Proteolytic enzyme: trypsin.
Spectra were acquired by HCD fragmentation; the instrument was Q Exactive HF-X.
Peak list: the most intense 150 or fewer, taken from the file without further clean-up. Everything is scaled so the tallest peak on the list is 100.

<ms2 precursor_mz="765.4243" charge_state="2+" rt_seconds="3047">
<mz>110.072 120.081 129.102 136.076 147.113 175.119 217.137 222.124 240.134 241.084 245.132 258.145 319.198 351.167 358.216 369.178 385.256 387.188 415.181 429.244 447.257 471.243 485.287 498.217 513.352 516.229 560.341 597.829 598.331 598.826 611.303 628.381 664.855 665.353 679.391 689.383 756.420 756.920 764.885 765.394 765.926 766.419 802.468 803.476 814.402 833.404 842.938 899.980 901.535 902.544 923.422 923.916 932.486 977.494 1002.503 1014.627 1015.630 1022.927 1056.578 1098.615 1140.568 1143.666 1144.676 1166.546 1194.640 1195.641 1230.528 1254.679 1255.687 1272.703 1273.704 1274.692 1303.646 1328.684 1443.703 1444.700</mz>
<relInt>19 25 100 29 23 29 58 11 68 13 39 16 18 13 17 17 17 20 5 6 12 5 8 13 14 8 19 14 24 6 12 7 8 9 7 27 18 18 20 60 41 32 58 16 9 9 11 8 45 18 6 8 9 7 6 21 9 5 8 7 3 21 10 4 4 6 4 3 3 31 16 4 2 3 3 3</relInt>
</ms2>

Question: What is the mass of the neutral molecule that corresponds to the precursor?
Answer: 1528.834 Da, where the mass equals 2 times (m/z − 1.00728).

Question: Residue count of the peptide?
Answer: It has 13 residues.

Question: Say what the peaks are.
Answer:
y(1): 147.113
y(3): 319.198
y(4): 447.257
y(5): 560.341
y(6): 689.383
y(7): 802.468
y(8): 901.535
y(9): 1014.627
y(10): 1143.666
y(11): 1272.703
b(2): 258.145
b(3): 387.188
b(4): 516.229
y(1)-H2O: 129.102
y(4)-H2O: 429.244
y(11)-NH3: 1255.687
b(2)-H2O: 240.134
b(3)-H2O: 369.178
b(4)-H2O: 498.217
b(5)-H2O: 611.303
precursor-H2O++: 756.420
precursor-NH3++: 756.920
int EELV: 471.243
y(7) 13C: 803.476
y(8) 13C: 902.544
y(9) 13C: 1015.630
y(10) 13C: 1144.676
y(11) 13C: 1273.704

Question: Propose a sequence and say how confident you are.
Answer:
1) EKEELVLELQTAK [confident]

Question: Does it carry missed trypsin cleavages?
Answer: The missed-cleavage count is 1, with no cut after K2.

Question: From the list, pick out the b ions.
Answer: b2, b3 and b4.

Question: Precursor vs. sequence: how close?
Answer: theoretical_mz=765.4247; error=-0.5 ppm.